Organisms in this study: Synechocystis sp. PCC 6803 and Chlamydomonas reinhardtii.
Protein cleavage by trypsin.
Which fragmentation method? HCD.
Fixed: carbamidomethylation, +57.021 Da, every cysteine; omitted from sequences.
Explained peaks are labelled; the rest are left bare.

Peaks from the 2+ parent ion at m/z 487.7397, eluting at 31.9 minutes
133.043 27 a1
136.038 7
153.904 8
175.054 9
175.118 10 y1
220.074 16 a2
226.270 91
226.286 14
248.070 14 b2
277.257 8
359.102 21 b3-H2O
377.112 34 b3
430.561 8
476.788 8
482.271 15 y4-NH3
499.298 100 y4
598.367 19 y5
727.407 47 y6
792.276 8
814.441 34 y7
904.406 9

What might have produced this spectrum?
CSEVPQVR - confident, 99%

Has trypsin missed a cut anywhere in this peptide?
No site was missed.